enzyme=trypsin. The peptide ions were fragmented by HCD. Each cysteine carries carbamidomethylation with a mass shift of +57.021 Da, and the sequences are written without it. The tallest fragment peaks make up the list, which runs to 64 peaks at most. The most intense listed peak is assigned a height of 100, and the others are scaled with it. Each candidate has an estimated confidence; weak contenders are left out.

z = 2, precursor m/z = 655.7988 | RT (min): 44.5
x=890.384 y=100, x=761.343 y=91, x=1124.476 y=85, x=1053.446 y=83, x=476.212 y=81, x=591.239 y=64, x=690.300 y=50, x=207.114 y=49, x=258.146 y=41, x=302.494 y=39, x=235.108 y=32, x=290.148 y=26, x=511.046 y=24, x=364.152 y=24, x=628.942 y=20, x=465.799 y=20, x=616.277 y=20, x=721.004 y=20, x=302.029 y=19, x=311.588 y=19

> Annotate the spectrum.
290.148 [y2] | 476.212 [y4] | 591.239 [y5] | 690.300 [y6] | 761.343 [y7] | 890.384 [y8] | 1053.446 [y9] | 1124.476 [y10] | 258.146 [b3] | 207.114 [internal-AY-CO] | 235.108 [internal-AY] | 364.152 [internal-AYE]

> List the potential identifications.
1) SVAYEAVDGEDR [99%]

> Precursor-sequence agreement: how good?
Using the theoretical m/z of 655.7966, one obtains an error of +3.4 ppm.

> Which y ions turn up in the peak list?
y2, y4, y5, y6, y7, y8, y9 and y10.